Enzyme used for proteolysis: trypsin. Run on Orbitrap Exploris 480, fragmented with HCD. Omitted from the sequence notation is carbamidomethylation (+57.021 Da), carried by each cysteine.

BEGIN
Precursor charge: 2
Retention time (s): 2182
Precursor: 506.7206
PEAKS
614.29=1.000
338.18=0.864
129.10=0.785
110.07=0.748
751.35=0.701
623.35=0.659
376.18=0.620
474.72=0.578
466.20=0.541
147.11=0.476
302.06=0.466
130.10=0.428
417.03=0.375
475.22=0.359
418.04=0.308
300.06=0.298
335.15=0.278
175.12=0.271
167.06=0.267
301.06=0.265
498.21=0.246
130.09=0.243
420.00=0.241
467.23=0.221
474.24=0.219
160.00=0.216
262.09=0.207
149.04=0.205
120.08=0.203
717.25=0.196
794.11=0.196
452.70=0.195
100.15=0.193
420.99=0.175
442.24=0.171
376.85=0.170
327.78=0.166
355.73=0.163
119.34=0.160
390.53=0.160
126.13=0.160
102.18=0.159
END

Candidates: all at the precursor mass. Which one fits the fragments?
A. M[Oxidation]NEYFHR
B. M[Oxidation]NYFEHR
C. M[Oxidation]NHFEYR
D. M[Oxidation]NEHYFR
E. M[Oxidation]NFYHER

C, namely M[Oxidation]NHFEYR. The b and y ion matches total 4 for A, 4 for B, 7 for C, 4 for D and 4 for E.

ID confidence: confident, 99%
Matched peaks:
- 110.07: imm H
- 120.08: imm F
- 175.12: y1+
- 262.09: b2+
- 335.15: b3-CH4SO+
- 338.18: y2+
- 376.18: y5++
- 467.23: y3+
- 498.21: p-NH3++
- 614.29: y4+
- 751.35: y5+